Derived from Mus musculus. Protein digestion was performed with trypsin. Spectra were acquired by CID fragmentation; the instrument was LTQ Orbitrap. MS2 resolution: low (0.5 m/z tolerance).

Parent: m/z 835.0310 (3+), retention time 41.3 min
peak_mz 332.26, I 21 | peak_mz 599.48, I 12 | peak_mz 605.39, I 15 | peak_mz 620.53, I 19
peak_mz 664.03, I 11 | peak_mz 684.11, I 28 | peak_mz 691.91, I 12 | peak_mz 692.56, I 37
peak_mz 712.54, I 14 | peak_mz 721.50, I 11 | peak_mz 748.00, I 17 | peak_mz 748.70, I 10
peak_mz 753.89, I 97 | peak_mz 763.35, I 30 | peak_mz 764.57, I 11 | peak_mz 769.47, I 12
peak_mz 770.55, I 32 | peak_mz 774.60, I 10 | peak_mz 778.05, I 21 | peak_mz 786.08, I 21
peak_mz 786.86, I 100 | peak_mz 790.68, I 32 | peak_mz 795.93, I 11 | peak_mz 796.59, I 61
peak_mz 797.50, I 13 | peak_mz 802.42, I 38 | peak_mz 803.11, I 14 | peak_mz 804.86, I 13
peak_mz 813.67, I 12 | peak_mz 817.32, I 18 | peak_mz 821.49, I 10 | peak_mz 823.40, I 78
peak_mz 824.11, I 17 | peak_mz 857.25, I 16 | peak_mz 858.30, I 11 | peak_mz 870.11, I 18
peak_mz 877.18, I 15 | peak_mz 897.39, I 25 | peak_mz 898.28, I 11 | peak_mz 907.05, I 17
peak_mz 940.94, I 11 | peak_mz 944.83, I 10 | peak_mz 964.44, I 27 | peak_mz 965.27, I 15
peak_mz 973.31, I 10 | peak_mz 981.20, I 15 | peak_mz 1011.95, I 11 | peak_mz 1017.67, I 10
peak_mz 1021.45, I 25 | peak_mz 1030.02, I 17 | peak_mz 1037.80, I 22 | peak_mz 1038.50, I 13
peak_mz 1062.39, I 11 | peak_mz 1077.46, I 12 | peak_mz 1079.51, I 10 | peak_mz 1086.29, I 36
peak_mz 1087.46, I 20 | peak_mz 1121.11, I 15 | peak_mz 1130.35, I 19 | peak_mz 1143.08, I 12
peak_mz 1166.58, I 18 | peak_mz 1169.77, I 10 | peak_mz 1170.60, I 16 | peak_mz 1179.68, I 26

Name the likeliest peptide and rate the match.
  EDPQKS(+79.97)PAGFSLSDSNASC(+57.02)INAK	0.98

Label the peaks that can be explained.
y21^3 (753.89), parent-H3PO4^3 (802.42), y6 (692.56), b20^2 (1086.29), b14^2 (770.55), y7 (763.35), y13^2 (684.11), y9 (964.44), b20-H3PO4^2 (1037.80), y3 (332.26), y15^2 (786.08), y21^2 or b22-H3PO4^2 (1130.35), b12-H3PO4^2 (620.53), y11 (1166.58), y17^2 (870.11), b19^2 (1030.02), b19-H3PO4^2 (981.20), y5 (605.39), y9 iso1 (965.27), b13-H3PO4^2 (664.03), b14-H3PO4^2 or y20^3 (721.50), y16^2 (821.49), y19^2 (1017.67), y10 (1079.51)

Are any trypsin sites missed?
Yes; the enzyme missed 1, after K5.